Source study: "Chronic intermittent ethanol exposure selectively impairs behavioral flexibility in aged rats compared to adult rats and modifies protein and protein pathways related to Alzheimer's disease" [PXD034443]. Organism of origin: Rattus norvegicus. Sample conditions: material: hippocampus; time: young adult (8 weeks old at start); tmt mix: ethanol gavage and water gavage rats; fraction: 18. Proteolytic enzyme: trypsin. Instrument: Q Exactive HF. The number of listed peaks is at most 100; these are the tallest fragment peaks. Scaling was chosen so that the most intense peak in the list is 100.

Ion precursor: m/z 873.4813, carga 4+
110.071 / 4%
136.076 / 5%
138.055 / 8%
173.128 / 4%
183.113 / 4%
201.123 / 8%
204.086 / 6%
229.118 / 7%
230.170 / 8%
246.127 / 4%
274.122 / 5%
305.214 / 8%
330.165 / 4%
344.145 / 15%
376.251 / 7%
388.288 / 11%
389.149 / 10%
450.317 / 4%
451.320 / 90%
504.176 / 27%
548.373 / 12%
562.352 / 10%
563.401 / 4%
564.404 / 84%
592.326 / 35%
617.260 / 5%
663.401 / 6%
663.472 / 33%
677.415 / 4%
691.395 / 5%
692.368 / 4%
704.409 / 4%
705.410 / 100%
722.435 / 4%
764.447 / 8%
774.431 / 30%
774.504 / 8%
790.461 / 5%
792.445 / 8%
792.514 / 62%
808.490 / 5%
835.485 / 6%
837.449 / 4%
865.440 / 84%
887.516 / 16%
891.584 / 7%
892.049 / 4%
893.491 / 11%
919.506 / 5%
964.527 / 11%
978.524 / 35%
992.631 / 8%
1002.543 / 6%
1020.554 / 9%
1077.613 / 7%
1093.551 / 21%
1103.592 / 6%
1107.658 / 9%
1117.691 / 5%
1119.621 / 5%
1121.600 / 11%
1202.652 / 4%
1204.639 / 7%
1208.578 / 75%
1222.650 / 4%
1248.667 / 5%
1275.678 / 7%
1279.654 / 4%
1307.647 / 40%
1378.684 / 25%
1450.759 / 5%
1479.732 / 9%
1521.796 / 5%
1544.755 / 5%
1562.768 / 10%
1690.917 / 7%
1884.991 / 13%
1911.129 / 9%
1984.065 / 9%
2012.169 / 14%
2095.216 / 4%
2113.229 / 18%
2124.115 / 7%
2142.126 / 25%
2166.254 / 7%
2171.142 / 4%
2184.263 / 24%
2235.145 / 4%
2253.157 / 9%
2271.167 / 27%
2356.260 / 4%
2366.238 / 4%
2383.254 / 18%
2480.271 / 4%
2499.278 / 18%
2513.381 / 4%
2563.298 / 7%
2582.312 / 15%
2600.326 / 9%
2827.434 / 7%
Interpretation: (+304.21)-ASEIC(+57.02)LDDVATTEK(+304.21)ELDTVEVLK(+304.21), 0.99
Molecular formula: C133[13C]21H259N29[15N]6O52S; Monoisotopic mass: 3489.8946 Da; Precursor error: +0.4 ppm; Share of listed intensity explained: 77%; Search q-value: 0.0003; From protein: Nischarin (Nisch, Q4G017); Residues: 433-455; Precursor neutral mass: 3489.896 Da
What each peak is: internal TV-CO = 173.128 | internal TV-H2O = 183.113 | internal TV = 201.123 | internal LD = 229.118 | internal IC(+57.02)-CO = 246.127 | internal IC(+57.02) = 274.122 | intact tag = 305.214 | internal SEI = 330.165 | internal LDD = 344.145 | b1 = 376.251 | internal C(+57.02)LD = 389.149 | y1 = 451.320 | internal C(+57.02)LDD = 504.176 | internal EK(+304.21) = 562.352 | y2 = 564.404 | b3 = 592.326 | internal TEK(+304.21) = 663.401 | y3 = 663.472 | a4 = 677.415 | internal EK(+304.21)E = 691.395 | b4 = 705.410 | internal TTEK(+304.21) = 764.447 | y4-H2O = 774.504 | internal K(+304.21)ELD = 790.461 | internal TEK(+304.21)E = 792.445 | y4 = 792.514 | a5 = 837.449 | b5 = 865.440 | y5 = 891.584 | b6 = 978.524 | y6 = 992.631 | b7 = 1093.551 | y7 = 1107.658 | b8 = 1208.578 | a9 = 1279.654 | b9 = 1307.647 | b10 = 1378.684 | b11 = 1479.732 | b12-H2O = 1562.768 | y11 = 1911.129 | y12 = 2012.169 | y13-H2O = 2095.216 | y13 = 2113.229 | b14-H2O = 2124.115 | b14 = 2142.126 | y14-H2O = 2166.254 | y14 = 2184.263 | b15-H2O = 2253.157 | b15 = 2271.167 | b16-H2O = 2366.238 | b17 = 2499.278 | y17 = 2513.381 | b18-H2O = 2582.312 | b18 = 2600.326